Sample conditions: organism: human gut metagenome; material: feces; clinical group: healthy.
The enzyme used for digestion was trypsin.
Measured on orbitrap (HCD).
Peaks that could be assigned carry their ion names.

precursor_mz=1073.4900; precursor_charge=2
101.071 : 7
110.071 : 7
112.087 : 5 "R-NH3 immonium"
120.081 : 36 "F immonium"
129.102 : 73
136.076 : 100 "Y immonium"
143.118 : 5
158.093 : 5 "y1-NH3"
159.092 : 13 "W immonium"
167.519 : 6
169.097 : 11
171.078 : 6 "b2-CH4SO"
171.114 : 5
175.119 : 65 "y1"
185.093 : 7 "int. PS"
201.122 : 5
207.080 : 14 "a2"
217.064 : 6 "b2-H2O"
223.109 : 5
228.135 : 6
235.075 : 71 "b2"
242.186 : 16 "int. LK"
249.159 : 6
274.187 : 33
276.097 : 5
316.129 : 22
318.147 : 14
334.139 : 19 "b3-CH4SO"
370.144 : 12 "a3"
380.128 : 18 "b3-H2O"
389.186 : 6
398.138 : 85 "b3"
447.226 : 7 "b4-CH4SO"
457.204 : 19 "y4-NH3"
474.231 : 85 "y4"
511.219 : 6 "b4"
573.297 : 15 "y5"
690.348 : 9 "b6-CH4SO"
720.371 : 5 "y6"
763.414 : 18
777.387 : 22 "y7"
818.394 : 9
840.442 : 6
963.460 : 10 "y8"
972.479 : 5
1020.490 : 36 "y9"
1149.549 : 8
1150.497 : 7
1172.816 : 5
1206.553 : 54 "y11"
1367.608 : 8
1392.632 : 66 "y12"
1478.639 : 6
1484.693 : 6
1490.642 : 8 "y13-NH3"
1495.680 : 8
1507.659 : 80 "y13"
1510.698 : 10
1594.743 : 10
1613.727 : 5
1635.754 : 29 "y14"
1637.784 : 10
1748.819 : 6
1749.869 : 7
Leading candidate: M(ox)SYLKN(deam)WGEGWGFVPSDR, 99%
Modifications: oxidation on M1 and deamidation on N6
Mass error: +1.3 ppm
Intensity explained: 72%
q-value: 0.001
Observed mass: 2144.965 Da